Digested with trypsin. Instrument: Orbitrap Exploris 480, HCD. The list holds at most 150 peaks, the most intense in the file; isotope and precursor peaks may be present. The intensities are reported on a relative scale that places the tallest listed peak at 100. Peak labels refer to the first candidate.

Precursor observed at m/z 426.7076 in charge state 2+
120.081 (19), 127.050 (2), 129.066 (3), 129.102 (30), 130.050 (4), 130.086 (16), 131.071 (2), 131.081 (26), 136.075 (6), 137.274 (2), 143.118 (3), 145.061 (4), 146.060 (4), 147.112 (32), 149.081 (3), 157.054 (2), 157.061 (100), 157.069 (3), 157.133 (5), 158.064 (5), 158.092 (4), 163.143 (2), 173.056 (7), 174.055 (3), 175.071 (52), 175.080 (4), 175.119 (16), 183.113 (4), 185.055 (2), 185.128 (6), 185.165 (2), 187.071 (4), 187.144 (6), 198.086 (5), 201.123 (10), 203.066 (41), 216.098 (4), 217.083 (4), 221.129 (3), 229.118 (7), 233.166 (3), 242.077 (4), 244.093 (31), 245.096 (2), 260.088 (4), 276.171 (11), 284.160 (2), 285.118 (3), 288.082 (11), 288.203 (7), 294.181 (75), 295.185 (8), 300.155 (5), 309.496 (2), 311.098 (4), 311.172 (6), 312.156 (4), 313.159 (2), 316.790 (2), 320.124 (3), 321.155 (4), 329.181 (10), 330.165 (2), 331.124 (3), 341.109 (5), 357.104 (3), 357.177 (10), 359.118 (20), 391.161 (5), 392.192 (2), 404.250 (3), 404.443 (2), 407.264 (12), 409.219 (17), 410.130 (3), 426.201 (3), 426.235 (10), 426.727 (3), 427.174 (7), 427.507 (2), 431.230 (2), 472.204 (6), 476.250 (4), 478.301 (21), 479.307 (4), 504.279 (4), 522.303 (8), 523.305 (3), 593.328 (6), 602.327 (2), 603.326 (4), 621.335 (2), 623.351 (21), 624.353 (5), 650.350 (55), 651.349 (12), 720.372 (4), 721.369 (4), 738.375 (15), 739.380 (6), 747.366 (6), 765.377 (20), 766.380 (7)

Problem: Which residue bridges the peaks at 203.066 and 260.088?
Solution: A gap of 57.022 fits glycine (G), residue mass 57.021.

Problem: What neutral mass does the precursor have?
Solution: Subtract 1.00728 from the m/z and multiply the result by 2: 851.401 Da.

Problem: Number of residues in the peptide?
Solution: The peptide has 8 residues.

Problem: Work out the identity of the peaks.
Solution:
y(1)+	147.11
y(2)+	294.18
y(3)+	407.26
y(4)+	478.30
y(5)+	593.33
y(6)+	650.35
y(7)+	765.38
b(2)+	203.07
b(3)+	260.09
y(1)-H2O+	129.10
y(1)-NH3+	130.09
y(2)-H2O+	276.17
y(7)-H2O+	747.37
b(2)-H2O+	185.06
b(3)-H2O+	242.08
b(4)-H2O+	357.10
a(2)+	175.07
int DG-CO	145.06
int AI-CO	157.13
int DG	173.06
int AI	185.13
int DA	187.07
int GDA	244.09
int DGD	288.08
int DAI	300.16
int GDAI	357.18
int DGDA	359.12
imm(F)	120.08
int GDA isotope	245.10
y(2)+ isotope	295.19
y(4)+ isotope	479.31
y(6)+ isotope	651.35
y(7)+ isotope	766.38

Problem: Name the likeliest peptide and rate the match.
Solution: SDGDAIFK
Estimated probability: 99%